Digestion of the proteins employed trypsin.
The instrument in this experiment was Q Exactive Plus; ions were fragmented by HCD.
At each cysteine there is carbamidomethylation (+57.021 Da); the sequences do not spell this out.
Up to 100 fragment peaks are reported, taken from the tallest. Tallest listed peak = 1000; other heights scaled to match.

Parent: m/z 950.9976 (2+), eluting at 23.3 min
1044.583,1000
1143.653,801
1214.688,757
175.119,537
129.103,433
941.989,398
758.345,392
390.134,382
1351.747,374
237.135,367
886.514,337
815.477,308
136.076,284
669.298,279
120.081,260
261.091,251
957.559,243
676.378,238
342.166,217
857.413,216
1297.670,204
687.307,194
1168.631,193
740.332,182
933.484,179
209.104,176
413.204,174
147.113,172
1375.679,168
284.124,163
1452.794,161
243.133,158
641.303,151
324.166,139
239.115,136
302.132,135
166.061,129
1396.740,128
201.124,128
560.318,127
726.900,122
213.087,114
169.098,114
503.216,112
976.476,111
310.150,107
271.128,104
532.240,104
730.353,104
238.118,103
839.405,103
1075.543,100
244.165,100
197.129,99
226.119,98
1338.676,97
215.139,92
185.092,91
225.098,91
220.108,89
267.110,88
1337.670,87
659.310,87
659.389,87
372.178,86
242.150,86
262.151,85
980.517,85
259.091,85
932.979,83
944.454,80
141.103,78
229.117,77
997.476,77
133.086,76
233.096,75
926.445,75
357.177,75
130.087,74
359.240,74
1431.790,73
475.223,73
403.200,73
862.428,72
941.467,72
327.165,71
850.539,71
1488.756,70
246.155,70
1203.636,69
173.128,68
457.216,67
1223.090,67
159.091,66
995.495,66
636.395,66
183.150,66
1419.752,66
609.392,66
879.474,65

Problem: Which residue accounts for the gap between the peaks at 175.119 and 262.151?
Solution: Gap 87.032: serine (S), residue mass 87.032.

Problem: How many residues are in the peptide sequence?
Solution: Length: 19 residues.

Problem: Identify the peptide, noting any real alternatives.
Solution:
1. ETAFTHAVSAAGVVNAISR 99%

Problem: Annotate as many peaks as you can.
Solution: immonium F = 120.081, internal-IS-CO = 173.128, y1+ = 175.119, internal-IS = 201.124, internal-HA = 209.104, b2-H2O+ = 213.087, internal-TH = 239.115, y2+ = 262.151, b3-H2O+ = 284.124, b3+ = 302.132, internal-THA = 310.150, b5-H2O+ = 532.240, y5+ = 560.318, y6+ = 659.389, b6-H2O+ = 669.298, y14++ = 676.378, b6+ = 687.307, y15++ = 726.900, a7+ = 730.353, b7-H2O+ = 740.332, b7+ = 758.345, y8+ = 815.477, b8-H2O+ = 839.405, b8+ = 857.413, y9+ = 886.514, b9-H2O+ = 926.445, precursor-H2O++ = 941.989, b9+ = 944.454, y10+ = 957.559, b10-H2O+ = 997.476, y11+ = 1044.583, y12+ = 1143.653, y13+ = 1214.688, y14+ = 1351.747, y15+ = 1452.794

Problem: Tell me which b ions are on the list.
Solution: b3, b6, b7, b8 and b9.

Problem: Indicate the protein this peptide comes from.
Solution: Protein Wnt-5b (WNT5B, Q9H1J7), residues 113 to 131.

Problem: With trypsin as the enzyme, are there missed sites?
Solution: None were missed.